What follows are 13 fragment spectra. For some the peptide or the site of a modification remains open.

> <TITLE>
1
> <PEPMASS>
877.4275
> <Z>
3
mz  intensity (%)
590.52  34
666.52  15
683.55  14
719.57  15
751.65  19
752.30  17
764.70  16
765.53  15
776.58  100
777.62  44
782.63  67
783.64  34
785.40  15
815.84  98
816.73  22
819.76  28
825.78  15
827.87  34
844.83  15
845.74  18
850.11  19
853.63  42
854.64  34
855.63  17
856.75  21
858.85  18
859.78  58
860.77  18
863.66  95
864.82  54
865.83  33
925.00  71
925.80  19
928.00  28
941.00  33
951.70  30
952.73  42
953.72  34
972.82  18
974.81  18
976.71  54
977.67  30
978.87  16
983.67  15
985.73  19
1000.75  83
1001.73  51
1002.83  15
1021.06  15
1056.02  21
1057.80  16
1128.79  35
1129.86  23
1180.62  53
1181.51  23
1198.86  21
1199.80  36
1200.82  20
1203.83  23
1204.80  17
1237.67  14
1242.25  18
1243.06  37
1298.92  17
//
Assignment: GVNPDEAVAFGAAVQ[Deamidated]GGILSGEGGDDVK
Posterior probability: 95%
Also possible: n/a
Matched peaks: y6+ at 590.52; b7-NH3+ at 666.52; b7+ at 683.55; y7+ at 719.57; y16++ at 752.30; y8+ at 776.58; y8+ 13C at 777.62; b8+ at 782.63; b8+ 13C at 783.64; b9+ at 853.63; y9+ at 863.66; y9+ 13C at 864.82; y20++ at 925.00; y21++ at 974.81; y10+ at 976.71; y10+ 13C at 977.67; b10-NH3+ at 983.67; b10+ at 1000.75; b10+ 13C at 1001.73; b11+ at 1057.80; b12+ at 1128.79; b12+ 13C at 1129.86; y25++ at 1180.62; b13+ at 1199.80; b13+ 13C at 1200.82; y13+ at 1203.83; y13+ 13C at 1204.80; y26++ at 1237.67; b27++ at 1243.06; b14+ at 1298.92

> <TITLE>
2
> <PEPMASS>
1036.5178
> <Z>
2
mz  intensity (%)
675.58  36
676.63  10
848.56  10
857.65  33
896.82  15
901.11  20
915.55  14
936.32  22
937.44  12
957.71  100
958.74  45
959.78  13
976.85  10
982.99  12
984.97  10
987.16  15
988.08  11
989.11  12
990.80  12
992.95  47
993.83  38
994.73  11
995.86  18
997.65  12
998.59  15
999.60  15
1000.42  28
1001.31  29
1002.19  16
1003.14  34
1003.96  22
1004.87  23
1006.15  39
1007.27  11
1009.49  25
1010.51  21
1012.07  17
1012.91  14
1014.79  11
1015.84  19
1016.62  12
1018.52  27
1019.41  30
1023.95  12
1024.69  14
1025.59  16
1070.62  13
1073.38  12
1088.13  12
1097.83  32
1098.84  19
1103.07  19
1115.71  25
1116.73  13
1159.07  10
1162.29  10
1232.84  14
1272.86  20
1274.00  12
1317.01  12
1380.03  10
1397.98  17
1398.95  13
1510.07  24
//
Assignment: AGTNEDLVDSLPGQPAVNFK
Posterior probability: 45%
Also possible: n/a
Matched peaks: y6+ at 675.58; y6+ 13C at 676.63; b9+ at 915.55; y9+ at 957.71; y9+ 13C at 958.74; y19++ at 1001.31; y10+ at 1070.62; b11+ at 1115.71; b11+ 13C at 1116.73; y12+ at 1272.86; y12+ 13C at 1274.00; b14+ at 1397.98; b14+ 13C at 1398.95

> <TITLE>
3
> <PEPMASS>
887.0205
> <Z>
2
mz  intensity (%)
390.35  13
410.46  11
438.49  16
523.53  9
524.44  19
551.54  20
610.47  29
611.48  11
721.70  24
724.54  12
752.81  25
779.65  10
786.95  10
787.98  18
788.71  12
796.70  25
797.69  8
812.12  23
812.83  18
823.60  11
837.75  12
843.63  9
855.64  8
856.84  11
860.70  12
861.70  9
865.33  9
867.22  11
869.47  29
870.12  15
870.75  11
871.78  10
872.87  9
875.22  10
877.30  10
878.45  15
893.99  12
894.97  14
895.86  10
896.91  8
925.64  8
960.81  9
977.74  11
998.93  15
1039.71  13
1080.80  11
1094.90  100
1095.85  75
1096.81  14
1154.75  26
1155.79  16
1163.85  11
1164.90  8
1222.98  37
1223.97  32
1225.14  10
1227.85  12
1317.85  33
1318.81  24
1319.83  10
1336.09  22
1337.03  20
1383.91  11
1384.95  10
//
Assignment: GGPLLLKPIYFQGLEK
Posterior probability: 50%
Also possible: n/a
Matched peaks: a5+ at 410.46; b5+ at 438.49; a6+ at 523.53; b6+ at 551.54; y6+ at 721.70; precursor-H2O++ at 878.45; y9+ at 1094.90; y9+ 13C at 1095.85; y10+ at 1222.98; y10+ 13C at 1223.97; y11+ at 1336.09; y11+ 13C at 1337.03

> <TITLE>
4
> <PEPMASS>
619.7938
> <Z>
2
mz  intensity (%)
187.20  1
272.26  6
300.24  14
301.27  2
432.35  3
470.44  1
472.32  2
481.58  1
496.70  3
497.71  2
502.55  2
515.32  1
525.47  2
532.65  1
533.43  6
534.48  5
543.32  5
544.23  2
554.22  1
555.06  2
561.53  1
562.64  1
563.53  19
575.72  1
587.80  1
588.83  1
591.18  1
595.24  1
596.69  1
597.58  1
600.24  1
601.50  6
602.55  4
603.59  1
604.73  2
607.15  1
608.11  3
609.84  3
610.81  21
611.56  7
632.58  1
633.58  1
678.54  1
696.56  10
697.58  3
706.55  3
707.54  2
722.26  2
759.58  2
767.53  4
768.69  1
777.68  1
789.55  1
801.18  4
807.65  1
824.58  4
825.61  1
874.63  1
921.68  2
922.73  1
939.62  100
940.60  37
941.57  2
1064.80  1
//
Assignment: LWN[Deamidated]GAYTGAER
Posterior probability: 98%
Also possible: n/a
Matched peaks: a2+ at 272.26; b2+ at 300.24; y4+ at 432.35; y5+ at 533.43; b5+ at 543.32; b5+ 13C at 544.23; y10++ at 563.53; precursor-H2O++ at 610.81; y6+ at 696.56; y6+ 13C at 697.58; b6+ at 706.55; b6+ 13C at 707.54; y7+ at 767.53; y7+ 13C at 768.69; y8+ at 824.58; y8+ 13C at 825.61; y9-H2O+ at 921.68; y9-H2O+ 13C at 922.73; y9+ at 939.62; y9+ 13C at 940.60

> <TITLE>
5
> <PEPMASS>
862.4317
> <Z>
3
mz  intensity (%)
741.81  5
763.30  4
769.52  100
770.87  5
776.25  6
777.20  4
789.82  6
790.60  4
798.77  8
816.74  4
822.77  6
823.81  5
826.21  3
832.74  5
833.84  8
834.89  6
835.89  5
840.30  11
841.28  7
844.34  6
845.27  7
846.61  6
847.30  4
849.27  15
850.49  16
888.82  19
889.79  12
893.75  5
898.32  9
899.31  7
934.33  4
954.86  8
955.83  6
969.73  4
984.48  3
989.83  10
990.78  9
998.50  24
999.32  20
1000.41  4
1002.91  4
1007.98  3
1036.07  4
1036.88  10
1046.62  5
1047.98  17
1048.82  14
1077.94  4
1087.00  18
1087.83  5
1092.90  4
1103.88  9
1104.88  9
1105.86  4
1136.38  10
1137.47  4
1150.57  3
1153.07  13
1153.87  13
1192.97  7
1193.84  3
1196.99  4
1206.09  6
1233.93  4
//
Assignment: no peptide assigned

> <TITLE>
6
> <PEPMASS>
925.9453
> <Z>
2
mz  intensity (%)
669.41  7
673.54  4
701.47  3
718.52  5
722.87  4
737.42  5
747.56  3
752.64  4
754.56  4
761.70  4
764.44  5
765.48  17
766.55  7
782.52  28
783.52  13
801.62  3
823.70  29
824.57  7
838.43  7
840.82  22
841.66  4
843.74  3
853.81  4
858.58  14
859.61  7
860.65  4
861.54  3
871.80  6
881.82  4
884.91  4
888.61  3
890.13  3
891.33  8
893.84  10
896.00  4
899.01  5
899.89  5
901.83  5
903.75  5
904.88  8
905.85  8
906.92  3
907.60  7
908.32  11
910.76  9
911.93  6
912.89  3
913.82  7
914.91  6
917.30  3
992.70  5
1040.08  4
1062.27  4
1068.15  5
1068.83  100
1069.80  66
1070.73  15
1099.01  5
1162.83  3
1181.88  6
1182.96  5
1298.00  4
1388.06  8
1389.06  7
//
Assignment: M[Oxidation]YNEDIPIGGAFGGPPAK as its M+1 isotope
Posterior probability: 55%
Also possible: n/a
Matched peaks: b5+ at 669.41; y7+ at 673.54; a6+ at 754.56; b6-H2O+ at 764.44; b6-NH3+ at 765.48; b6-NH3+ 13C at 766.55; b6+ at 782.52; b6+ 13C at 783.52; y9+ at 801.62; y10+ at 858.58; y10+ 13C at 859.61; b8+ at 992.70; y12+ at 1068.83; y12+ 13C at 1069.80; y13+ at 1181.88; y13+ 13C at 1182.96

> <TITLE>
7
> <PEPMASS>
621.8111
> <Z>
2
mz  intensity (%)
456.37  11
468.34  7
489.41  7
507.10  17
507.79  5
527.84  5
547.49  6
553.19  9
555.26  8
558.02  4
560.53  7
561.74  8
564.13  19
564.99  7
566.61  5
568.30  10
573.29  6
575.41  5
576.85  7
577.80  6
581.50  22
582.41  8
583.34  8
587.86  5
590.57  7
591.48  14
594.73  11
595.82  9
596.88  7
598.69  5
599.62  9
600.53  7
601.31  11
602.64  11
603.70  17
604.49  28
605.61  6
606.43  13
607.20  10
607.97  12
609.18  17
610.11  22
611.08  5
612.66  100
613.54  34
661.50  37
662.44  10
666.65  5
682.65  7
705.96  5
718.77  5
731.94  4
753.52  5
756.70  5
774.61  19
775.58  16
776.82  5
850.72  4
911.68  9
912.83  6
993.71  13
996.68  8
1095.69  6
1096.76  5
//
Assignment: DNTHLTAENVK as its M+1 isotope
Posterior probability: 99%
Also possible: n/a
Matched peaks: y8++ at 456.37; b4+ at 468.34; y4+ at 489.41; y9++ at 507.10; y5+ at 560.53; y10++ at 564.13; b5+ at 581.50; b5+ 13C at 582.41; precursor-H2O++ at 612.66; y6+ at 661.50; y6+ 13C at 662.44; b6+ at 682.65; b7+ at 753.52; y7-H2O+ at 756.70; y7+ at 774.61; y8+ at 911.68; y8+ 13C at 912.83; b9+ at 996.68; b10+ at 1095.69; b10+ 13C at 1096.76

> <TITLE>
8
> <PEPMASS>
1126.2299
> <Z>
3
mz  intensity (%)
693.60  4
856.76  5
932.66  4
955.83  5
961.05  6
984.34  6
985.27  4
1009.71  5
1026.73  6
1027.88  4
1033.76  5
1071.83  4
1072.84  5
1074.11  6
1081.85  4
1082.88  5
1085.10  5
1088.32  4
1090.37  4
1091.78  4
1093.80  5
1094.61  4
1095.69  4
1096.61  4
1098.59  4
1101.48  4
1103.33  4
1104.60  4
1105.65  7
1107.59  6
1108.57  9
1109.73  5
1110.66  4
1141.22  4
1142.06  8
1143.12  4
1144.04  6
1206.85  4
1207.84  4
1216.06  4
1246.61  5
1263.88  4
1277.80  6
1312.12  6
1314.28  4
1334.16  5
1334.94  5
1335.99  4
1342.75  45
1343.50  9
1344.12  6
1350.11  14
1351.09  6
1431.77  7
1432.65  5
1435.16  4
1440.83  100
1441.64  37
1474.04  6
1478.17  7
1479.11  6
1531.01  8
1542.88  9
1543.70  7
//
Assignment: YEGFPVPSTIEFASDSN[Deamidated]GQPLLAVSSLSPHTK
Posterior probability: 50%
Also possible: YEGFPVPSTIEFASDSNGQ[Deamidated]PLLAVSSLSPHTK, probability 10%
Too few site-determining ions to place the modification firmly.
Matched peaks, taking the likeliest candidate: b6+ at 693.60; y8+ at 856.76; y9+ at 955.83; y10+ at 1026.73; y10+ 13C at 1027.88; b10+ at 1091.78; y26++ at 1342.75; y13+ at 1350.11; y13+ 13C at 1351.09; y28++ at 1440.83; y14+ at 1478.17; y14+ 13C at 1479.11; y30++ at 1542.88

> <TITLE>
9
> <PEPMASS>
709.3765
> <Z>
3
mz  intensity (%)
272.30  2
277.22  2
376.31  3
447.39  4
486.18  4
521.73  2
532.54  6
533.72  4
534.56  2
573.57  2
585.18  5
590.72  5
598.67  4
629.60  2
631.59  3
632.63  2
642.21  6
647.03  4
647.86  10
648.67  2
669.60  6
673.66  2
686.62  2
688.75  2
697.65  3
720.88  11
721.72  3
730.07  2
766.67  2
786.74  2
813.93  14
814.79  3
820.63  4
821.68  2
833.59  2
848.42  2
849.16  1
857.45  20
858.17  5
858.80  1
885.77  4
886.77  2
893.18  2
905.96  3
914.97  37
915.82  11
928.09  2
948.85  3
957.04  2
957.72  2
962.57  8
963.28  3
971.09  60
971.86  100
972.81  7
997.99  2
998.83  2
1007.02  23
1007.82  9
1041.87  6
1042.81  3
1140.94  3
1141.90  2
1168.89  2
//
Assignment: IALDSWFLIN[Deamidated]SVHDIEPR
Posterior probability: 55%
Also possible: n/a
Matched peaks: y2+ at 272.30; y10++ at 590.72; y12++ at 720.88; y13++ at 813.93; y14++ at 857.45; y15++ at 914.97; b16++ at 928.09; y16++ at 971.86; y17++ at 1007.02

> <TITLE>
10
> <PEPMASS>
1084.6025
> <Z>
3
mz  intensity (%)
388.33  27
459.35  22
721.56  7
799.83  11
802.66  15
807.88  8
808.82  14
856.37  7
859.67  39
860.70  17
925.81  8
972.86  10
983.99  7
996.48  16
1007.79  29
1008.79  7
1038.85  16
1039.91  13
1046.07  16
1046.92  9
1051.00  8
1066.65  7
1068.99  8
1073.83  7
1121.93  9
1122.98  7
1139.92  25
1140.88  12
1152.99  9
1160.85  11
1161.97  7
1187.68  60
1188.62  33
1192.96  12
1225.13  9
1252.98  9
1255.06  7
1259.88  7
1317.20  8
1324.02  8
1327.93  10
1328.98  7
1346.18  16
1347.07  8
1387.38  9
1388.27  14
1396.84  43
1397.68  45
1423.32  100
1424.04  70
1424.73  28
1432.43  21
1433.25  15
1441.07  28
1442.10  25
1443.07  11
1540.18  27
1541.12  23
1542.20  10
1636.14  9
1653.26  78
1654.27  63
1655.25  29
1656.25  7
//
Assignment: IVPPVPQEYFGN[Deamidated]VVLPGLAVSTIGELTAPGSK as its M+1 isotope
Posterior probability: 80%
Also possible: IVPPVPQ[Deamidated]EYFGNVVLPGLAVSTIGELTAPGSK as its M+1 isotope, probability 10%
Matched peaks, taking the likeliest candidate: y4+ at 388.33; y5+ at 459.35; b13++ at 721.56; y17++ at 799.83; y8+ at 802.66; y18++ at 856.37; y9+ at 859.67; y10+ at 972.86; b20++ at 1046.07; y11+ at 1073.83; y12+ at 1160.85; y12+ 13C at 1161.97; y13+ at 1259.88; b27++ at 1396.84; b28++ at 1432.43; b15-H2O+ at 1636.14

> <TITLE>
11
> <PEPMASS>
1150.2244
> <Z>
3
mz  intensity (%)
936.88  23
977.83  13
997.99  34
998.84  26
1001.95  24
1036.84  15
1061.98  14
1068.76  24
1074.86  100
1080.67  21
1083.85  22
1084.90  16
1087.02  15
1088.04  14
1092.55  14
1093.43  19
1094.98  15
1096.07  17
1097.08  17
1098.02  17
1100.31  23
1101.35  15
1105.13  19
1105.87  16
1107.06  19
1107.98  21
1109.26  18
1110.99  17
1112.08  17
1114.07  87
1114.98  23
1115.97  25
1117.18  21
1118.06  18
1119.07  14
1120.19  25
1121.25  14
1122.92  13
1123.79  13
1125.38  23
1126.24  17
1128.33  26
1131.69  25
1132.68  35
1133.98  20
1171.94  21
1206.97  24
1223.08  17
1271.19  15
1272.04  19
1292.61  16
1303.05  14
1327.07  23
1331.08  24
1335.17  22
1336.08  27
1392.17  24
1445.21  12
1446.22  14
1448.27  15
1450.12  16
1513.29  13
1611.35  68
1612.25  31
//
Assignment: NLPVELLQEADPTRPIDESSYSQ[Deamidated]SVEDIM[Oxidation]R
Posterior probability: 70%
Also possible: n/a
Matched peaks: y16++ at 936.88; y28+++ at 1074.86; y19++ at 1114.07; y21++ at 1206.97; b23++ at 1292.61; b24++ or y23++ at 1336.08; y24++ at 1392.17; b26++ at 1450.12; y26++ at 1513.29; y28++ at 1611.35

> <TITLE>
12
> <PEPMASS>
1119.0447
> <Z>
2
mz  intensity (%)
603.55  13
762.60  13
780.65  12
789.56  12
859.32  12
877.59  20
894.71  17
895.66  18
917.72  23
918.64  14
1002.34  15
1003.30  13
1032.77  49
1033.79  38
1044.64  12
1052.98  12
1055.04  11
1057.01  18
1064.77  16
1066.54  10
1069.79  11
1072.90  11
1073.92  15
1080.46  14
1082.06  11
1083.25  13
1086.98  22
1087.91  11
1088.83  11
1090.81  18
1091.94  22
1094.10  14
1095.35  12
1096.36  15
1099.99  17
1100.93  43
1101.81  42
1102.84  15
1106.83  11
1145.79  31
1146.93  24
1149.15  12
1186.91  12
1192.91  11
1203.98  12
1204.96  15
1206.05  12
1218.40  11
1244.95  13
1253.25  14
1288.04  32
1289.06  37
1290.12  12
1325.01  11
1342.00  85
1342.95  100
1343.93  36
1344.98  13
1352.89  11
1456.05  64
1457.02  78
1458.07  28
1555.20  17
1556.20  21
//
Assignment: TMVDSFVN[Deamidated]PVLDQWNQVSR as its M+1 isotope
Posterior probability: 60%
Also possible: TMVDSFVNPVLDQWNQVSR as its M+2 isotope, probability 20%; TMVDSFVNPVLDQ[Deamidated]WNQVSR as its M+1 isotope, probability 10%
The extra dalton could be deamidation or an isotope peak.
Matched peaks, taking the likeliest candidate: y5+ at 603.55; b7-H2O+ at 762.60; b7+ at 780.65; y6+ at 789.56; b8-H2O+ at 877.59; b8+ at 895.66; y7+ at 917.72; y7+ 13C at 918.64; y8+ at 1032.77; y8+ 13C at 1033.79; y9+ at 1145.79; y9+ 13C at 1146.93; b11-H2O+ at 1186.91; b11+ at 1204.96; b11+ 13C at 1206.05; y10+ at 1244.95; y11+ at 1342.00; y12+ at 1457.02; y12+ 13C at 1458.07

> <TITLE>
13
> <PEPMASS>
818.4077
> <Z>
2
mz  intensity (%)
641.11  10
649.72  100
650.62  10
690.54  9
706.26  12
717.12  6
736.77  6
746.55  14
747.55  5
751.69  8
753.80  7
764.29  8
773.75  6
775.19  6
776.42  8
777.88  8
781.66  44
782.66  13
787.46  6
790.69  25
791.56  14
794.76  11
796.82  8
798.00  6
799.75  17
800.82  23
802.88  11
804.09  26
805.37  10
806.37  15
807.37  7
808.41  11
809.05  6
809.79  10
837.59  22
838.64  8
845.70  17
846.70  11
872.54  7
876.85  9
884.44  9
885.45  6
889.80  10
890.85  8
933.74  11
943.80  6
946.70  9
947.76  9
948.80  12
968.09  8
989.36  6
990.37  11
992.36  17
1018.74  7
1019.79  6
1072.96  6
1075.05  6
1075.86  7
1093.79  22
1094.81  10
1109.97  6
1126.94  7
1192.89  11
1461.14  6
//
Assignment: N[Deamidated]GLSAVFYWSYISK
Posterior probability: 25%
Also possible: n/a
Matched peaks: b7+ at 690.54; y7+ at 946.70

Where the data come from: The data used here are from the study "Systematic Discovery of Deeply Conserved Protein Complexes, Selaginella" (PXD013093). The material is from Selaginella moellendorffii. Digestion enzyme: trypsin. The data come from Orbitrap Fusion Lumos. Fragments were measured at unit resolution, so match them within 0.5 m/z.